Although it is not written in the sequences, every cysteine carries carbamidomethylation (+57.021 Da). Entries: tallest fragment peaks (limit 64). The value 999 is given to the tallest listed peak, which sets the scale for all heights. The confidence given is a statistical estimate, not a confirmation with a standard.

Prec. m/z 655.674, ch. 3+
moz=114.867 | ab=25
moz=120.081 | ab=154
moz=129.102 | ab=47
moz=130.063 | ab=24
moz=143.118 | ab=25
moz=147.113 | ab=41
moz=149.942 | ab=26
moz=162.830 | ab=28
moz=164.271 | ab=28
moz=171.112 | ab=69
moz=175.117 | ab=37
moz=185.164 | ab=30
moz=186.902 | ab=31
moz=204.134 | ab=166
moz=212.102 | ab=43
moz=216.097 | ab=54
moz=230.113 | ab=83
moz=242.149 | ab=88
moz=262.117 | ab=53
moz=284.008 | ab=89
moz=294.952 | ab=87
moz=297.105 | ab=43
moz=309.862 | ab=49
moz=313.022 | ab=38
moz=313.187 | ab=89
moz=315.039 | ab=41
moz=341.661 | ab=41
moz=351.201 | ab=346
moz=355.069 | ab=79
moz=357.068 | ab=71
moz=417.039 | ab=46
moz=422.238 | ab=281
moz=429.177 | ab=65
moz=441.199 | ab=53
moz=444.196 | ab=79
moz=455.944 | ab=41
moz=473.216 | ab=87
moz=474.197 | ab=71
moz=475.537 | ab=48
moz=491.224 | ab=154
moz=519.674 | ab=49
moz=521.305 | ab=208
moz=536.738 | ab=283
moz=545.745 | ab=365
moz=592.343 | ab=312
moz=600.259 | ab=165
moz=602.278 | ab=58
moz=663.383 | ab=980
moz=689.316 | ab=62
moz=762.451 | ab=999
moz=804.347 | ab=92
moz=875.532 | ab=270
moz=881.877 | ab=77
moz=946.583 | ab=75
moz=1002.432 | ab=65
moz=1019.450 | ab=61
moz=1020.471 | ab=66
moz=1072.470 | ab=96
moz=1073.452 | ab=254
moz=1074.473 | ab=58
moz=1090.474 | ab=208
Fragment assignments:
| m/z | ion |
|---|---|
| 120.081 | immonium F |
| 129.102 | y1-H2O |
| 143.118 | internal VA-CO |
| 147.113 | y1 |
| 171.112 | internal VA |
| 204.134 | y2 |
| 212.102 | b2-H2O |
| 216.097 | internal TN |
| 230.113 | b2 |
| 242.149 | internal VAA |
| 262.117 | internal FN |
| 313.187 | internal AAVA |
| 351.201 | y3 |
| 422.238 | y4 |
| 473.216 | b4-H2O |
| 474.197 | b4-NH3 |
| 491.224 | b4 |
| 521.305 | y5 |
| 592.343 | y6 |
| 600.259 | internal PTDTNA |
| 663.383 | y7 |
| 689.316 | b6 |
| 762.451 | y8 |
| 804.347 | b7 |
| 875.532 | y9 |
| 946.583 | y10 |
| 1019.450 | b9 |
| 1072.470 | b10-H2O |
| 1073.452 | b10-NH3 |
| 1090.474 | b10 |
Top candidate: QTFNPTDTNALVAAVAFGK
Confidence in the match: confident
Modifications: none
Share of listed intensity explained: 73%
Cleavages seen: 14 of 18
Source protein: Mediator of RNA polymerase II transcription subunit 8 (MED8, Q96G25)
Position in protein: 171-189
Organism: Homo sapiens

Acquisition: In terms of species, the sample is from Homo sapiens. The enzyme used for digestion was trypsin. For these spectra the fragmentation method was HCD.